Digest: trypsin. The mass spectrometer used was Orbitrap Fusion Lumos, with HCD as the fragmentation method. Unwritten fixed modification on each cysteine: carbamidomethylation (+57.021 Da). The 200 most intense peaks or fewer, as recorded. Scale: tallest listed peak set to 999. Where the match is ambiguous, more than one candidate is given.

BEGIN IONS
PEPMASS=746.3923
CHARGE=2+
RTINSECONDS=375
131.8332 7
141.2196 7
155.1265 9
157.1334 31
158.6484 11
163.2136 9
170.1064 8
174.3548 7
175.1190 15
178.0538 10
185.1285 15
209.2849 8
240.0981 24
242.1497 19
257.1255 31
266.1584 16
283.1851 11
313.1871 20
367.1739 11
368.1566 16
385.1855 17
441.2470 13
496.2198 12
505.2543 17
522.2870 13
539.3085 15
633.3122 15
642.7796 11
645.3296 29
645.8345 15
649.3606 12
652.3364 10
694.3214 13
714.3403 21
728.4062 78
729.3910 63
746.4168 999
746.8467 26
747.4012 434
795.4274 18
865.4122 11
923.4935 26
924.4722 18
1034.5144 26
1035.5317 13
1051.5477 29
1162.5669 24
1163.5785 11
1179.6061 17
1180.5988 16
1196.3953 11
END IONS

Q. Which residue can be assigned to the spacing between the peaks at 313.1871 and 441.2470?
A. The step is 128.0599; glutamine (Q) has residue mass 128.0586 and matches it.

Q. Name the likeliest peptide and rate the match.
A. ALQQQQQQQQQK[+8.0142]
Match probability: 99%

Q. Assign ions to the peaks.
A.
* 157.13 = a2+
* 1051.55 = y8+
* 923.49 = y7+
* 1034.51 = y8-NH3+
* 1162.57 = y9-NH3+
* 313.19 = b3+
* 795.43 = y6+
* 1179.61 = y9+
* 385.19 = QQQ internal
* 266.16 = y2-NH3+
* 185.13 = b2+
* 539.31 = y4+
* 441.25 = b4+
* 522.29 = y4-NH3+
* 283.19 = y2+
* 1163.58 = y9-NH3+ 13C
* 155.13 = y1+

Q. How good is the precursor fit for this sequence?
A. The calculated value is m/z 746.3913, and the resulting error is +1.3 ppm.